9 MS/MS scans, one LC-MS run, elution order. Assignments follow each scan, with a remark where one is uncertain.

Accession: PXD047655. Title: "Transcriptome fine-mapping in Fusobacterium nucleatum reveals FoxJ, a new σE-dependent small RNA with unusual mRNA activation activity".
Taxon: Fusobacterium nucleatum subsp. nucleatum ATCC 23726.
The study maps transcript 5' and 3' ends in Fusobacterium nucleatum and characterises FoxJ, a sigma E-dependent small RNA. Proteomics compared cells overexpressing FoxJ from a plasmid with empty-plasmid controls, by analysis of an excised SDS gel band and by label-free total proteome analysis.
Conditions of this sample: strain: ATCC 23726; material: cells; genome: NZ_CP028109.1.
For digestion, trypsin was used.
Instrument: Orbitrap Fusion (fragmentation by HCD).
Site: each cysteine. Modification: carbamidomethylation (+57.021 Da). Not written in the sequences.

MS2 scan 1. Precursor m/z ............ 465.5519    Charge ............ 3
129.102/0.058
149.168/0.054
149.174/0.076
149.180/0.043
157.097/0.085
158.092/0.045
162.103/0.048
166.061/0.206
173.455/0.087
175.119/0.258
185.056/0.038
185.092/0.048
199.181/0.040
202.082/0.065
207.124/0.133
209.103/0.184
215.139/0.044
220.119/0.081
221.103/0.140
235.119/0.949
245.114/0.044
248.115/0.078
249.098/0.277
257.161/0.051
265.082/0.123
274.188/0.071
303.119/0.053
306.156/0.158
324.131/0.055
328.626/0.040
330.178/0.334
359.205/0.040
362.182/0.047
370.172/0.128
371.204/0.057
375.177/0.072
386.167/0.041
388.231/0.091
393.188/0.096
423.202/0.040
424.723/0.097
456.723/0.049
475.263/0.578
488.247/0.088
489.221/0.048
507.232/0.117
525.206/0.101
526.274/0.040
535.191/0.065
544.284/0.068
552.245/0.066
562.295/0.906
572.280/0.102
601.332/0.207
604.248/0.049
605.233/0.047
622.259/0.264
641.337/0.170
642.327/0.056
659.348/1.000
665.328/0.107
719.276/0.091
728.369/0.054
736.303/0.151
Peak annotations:
ion	m/z
y1	175.12
y2	274.19
y3	388.23
y4	475.26
y5	562.30
y6	659.35
y6++	330.18
b2	235.12
b3	306.16
b4	393.19
b5	507.23
b6	622.26
b7	736.30
y1-NH3	158.09
y2-NH3	257.16
y3-NH3	371.20
y5-H2O	544.28
y6-H2O	641.34
y6-NH3	642.33
b4-H2O	375.18
b5-H2O	489.22
b5-H2O++	245.11
b6-H2O	604.25
b6-NH3	605.23
b6-NH3++	303.12
b7-NH3	719.28
a2	207.12
int(PS-CO)	157.10
int(PS)	185.09
int(SN)	202.08
int(HA)	209.10
int(NPSS)	386.17
Rank 1: PHASNDNPSSNVR, probability 99%
Molecular formula: C55H87N21O22 | Calculated mass: 1393.6335 Da | Matched intensity: 70% | Cleavages seen: 11 of 12 | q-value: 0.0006 | Specificity: one end was not made by the enzyme

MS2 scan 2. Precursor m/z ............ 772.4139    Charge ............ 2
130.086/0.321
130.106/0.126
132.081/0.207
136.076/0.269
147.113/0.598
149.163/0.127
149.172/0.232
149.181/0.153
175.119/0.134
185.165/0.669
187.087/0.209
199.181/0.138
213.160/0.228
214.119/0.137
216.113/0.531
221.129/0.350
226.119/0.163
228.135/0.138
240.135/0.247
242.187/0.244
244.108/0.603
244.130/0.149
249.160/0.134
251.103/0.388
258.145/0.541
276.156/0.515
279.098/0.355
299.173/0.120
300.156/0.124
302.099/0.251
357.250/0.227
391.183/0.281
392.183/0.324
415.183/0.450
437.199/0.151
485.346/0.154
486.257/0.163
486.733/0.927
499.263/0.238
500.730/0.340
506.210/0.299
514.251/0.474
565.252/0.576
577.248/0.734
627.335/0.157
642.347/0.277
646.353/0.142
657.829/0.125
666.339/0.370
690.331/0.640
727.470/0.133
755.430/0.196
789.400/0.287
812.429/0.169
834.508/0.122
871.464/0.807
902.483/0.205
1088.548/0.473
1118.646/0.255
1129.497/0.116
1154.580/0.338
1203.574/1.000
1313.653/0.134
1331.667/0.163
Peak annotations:
ion	m/z
y1	147.11
y2	276.16
y3	391.18
y4	506.21
y5	577.25
y6	690.33
y7	789.40
y8	902.48
y10	1088.55
y11	1203.57
y12	1331.67
y12++	666.34
b2	213.16
b6	642.35
b7	755.43
y1-NH3	130.09
y2-H2O	258.15
y12-H2O	1313.65
y12-NH3++	657.83
a2	185.17
int(LK)	242.19
int(KN(deam))	244.13
int(GEL)	300.16
int(N(deam)GE)	302.10
int(N(deam)GEL)	415.18
Rank 1: VLKN(deam)GELVIADDEK, probability 99%
Molecular formula: C67H114N16O25 | Calculated mass: 1542.8141 Da | Matched intensity: 47% | Cleavages seen: 11 of 13 | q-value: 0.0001

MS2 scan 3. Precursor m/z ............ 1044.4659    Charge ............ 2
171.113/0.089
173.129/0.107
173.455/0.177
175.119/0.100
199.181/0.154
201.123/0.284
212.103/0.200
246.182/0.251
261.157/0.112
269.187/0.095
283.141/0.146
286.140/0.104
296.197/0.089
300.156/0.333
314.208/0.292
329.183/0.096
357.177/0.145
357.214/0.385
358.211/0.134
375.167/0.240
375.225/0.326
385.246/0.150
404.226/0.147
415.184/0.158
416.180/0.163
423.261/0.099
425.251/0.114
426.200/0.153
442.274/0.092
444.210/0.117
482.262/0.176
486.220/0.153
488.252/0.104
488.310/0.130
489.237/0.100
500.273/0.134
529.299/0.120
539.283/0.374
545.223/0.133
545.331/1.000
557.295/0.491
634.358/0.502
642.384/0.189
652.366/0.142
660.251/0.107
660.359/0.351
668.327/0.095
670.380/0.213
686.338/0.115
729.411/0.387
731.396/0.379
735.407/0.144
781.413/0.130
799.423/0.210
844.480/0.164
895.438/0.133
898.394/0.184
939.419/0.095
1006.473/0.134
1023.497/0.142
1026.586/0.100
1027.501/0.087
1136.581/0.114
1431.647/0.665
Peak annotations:
ion	m/z
y3	423.26
y5	634.36
y6	735.41
y7	895.44
y8	1023.50
y9	1136.58
b4	416.18
b5	545.22
b6	660.25
y8-NH3	1006.47
b3-H2O	283.14
Rank 1: N(deam)GKDEDEYIQCTPNYLK, probability 75%

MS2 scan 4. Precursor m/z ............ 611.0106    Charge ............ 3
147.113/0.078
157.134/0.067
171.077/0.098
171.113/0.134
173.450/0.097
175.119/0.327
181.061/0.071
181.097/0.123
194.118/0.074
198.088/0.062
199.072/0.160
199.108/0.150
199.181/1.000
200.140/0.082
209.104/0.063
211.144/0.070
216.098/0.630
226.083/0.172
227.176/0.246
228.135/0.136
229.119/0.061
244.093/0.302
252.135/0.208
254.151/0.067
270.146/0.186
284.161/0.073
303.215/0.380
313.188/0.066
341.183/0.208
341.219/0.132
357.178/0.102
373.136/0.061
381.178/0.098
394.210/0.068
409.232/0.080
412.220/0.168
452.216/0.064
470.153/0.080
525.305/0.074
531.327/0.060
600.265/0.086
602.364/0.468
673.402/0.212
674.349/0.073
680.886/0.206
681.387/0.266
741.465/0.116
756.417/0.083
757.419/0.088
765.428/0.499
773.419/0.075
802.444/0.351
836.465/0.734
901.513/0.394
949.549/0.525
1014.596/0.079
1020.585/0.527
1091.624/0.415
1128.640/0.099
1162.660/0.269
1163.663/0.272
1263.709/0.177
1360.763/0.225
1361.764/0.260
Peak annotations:
ion	m/z
y1	147.11
y2	303.22
y5	673.40
y11	1360.76
y11++	680.89
b2	228.14
b3	341.22
a2	200.14
y11++ M+1	681.39
y11 M+1	1361.76
Rank 1: LNIEEM(ox)KVLAQEIRK at M+1, probability 45%

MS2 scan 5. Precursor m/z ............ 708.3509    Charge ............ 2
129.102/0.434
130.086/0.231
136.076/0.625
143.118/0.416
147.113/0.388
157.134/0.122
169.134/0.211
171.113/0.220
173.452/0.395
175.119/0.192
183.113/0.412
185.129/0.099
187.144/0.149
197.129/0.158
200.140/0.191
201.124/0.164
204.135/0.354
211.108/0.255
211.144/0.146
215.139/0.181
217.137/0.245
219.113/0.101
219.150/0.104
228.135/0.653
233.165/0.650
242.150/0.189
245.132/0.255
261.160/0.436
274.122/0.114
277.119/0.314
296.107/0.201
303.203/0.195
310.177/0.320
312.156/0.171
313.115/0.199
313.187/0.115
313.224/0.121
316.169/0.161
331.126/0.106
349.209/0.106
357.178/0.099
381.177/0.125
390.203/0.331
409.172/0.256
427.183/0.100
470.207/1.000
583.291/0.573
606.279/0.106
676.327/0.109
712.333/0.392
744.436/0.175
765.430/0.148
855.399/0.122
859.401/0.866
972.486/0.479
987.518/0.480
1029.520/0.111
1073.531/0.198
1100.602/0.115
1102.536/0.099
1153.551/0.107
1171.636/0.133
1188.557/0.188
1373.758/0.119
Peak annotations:
ion	m/z
y1	147.11
y2	310.18
y3	470.21
y4	583.29
y5	712.33
y6	859.40
y7	972.49
y8	1073.53
y9	1188.56
b2	228.14
y1-H2O	129.10
y1-NH3	130.09
b2-NH3	211.11
b4-NH3	427.18
a2	200.14
int(NN(deam)T-H2O)	313.12
int(NN(deam)T)	331.13
int(IFE)	390.20
immonium Y	136.08
Rank 1: INN(deam)TIFEICYK, probability 98%
Molecular formula: C64H98N14O20S | Calculated mass: 1414.6803 Da | Matched intensity: 46% | Cleavages seen: 9 of 10 | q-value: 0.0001

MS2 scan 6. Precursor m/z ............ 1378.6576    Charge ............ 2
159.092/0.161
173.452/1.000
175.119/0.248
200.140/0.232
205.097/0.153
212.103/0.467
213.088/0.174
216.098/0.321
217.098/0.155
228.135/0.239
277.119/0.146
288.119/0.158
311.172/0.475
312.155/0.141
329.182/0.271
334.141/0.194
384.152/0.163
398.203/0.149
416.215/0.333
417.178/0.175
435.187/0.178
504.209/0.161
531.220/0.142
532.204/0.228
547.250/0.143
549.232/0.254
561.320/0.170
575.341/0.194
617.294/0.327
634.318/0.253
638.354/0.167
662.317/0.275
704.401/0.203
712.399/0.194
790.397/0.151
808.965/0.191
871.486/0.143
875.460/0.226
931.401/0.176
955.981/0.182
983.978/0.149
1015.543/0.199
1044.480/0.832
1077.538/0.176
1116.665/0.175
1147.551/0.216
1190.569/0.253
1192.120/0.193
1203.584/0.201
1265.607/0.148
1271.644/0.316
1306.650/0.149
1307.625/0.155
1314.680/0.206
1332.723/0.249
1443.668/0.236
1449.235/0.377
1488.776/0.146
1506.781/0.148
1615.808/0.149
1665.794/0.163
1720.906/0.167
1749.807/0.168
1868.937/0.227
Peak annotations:
ion	m/z
y5	575.34
y6	712.40
y7	875.46
y11	1306.65
b2	205.10
b3	334.14
b4	435.19
b5	549.23
b6	662.32
b4-H2O	417.18
b5-H2O	531.22
b5-NH3	532.20
a6	634.32
Rank 1: FGETNIPNVYAAGDCATVYHSVLEK at M+1, probability 85%
Molecular formula: C122H183N31O40S | Calculated mass: 2754.2959 Da | Matched intensity: 18% | Cleavages seen: 9 of 24 | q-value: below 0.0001

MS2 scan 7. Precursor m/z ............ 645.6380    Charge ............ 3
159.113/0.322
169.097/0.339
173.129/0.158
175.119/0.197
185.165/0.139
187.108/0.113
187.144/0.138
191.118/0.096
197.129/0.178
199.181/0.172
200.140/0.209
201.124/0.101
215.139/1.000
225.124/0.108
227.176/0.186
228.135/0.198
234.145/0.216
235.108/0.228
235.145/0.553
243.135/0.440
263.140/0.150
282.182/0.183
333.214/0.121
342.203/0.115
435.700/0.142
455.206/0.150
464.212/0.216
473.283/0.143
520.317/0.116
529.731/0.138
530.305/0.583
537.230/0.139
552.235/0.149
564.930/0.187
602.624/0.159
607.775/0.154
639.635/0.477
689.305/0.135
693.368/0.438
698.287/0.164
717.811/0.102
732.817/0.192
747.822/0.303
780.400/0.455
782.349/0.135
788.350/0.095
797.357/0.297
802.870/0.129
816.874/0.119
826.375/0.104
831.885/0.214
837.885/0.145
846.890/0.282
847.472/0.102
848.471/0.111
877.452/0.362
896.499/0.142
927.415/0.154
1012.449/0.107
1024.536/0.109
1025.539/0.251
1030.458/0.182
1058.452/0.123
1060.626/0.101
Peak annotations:
ion	m/z
y1	175.12
y5	473.28
y6	530.31
y7	693.37
y8	780.40
y9	877.45
y13++	698.29
y14++	747.82
y15++	797.36
y16++	846.89
y16+++	564.93
y17+++	602.62
b2	243.14
b3	342.20
b8	927.42
b9	1058.45
y15-H2O++	788.35
y16-H2O++	837.89
b2-H2O	225.12
a2	215.14
a9	1030.46
p-H2O+++	639.64
int(GGL)	228.14
int(VY-CO)	235.15
int(VY)	263.14
Rank 1: EIVVVYEGMPSYGGLAGR + a calcium ion in place of two protons (+37.947 Da) (site open), probability 45%; else ELVVVYEGMPSYGGLAGR with a calcium ion in place of two protons (+37.947 Da) (unlocalised), probability 45%

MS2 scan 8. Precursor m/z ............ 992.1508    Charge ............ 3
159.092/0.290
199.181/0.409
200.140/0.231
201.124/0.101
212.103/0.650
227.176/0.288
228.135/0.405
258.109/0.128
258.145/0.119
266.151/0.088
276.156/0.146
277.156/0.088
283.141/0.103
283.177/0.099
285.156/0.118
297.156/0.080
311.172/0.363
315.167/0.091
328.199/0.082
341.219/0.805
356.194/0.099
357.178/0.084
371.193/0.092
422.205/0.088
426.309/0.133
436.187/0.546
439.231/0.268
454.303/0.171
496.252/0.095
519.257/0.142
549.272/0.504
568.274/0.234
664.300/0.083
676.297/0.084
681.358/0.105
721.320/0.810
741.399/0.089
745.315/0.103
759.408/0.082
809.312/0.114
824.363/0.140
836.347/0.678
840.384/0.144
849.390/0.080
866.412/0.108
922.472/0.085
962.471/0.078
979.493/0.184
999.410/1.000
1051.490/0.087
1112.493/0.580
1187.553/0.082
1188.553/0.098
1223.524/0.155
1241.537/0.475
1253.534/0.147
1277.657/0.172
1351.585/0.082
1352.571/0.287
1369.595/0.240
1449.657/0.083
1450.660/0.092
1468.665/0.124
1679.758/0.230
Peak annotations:
ion	m/z
y2	276.16
y3	436.19
y4	549.27
y5	664.30
y6	721.32
y7	836.35
y8	999.41
y9	1112.49
y10	1241.54
y11	1369.60
y12	1468.67
y14	1679.76
y14++	840.38
b2	227.18
b3	341.22
b4	454.30
y2-H2O	258.15
y10-H2O	1223.52
y11-H2O	1351.59
y11-NH3	1352.57
y11-H2O++	676.30
y12-H2O	1450.66
a2	199.18
a4	426.31
int(IN-CO)	200.14
int(IS)	201.12
int(PN)	212.10
int(IN)	228.14
int(QE)	258.11
int(LY)	277.16
int(NAP)	283.14
int(GIN)	285.16
int(NIS-H2O)	297.16
int(PNV)	311.17
int(NIS)	315.17
int(GINA)	356.19
int(VQE)	357.18
int(QEL)	371.19
int(PNVQ)	439.23
int(PNVQE)	568.27
int(PNVQEL)	681.36
Rank 1: IINISSM(ox)YGINAPNVQELYDGDLCEK at M+2, probability 45%; else IINISSMYGINAP(ox)NVQELYDGDLCEK at M+2, probability 40%

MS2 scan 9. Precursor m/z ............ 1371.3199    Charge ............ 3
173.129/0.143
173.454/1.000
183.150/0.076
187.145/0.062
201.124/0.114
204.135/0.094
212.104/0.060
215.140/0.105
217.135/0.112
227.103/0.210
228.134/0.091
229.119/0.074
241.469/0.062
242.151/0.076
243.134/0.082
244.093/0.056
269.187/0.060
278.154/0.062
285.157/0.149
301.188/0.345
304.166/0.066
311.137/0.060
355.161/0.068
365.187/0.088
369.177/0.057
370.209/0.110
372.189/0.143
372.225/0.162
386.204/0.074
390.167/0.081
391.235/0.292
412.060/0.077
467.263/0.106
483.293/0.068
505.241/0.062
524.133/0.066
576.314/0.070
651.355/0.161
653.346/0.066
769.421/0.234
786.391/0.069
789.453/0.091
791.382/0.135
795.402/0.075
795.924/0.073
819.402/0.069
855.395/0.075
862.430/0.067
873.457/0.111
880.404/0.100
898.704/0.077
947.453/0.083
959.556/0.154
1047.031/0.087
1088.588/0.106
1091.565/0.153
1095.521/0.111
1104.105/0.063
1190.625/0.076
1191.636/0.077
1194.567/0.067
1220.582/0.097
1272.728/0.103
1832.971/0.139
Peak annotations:
ion	m/z
y2	204.14
y3	301.19
y4	372.23
y8	769.42
y12	1091.57
y13	1190.63
b2	201.12
b4	372.19
b4-NH3	355.16
b5-H2O	467.26
a2	173.13
int(VGA)	228.13
int(NGL)	285.16
int(GFV)	304.17
y13 M+1	1191.64
Rank 1: TVNGLFGNSVVVDGYGFVMNNEMDDFVVGAGHPNSVAPGK at M+1, probability 55%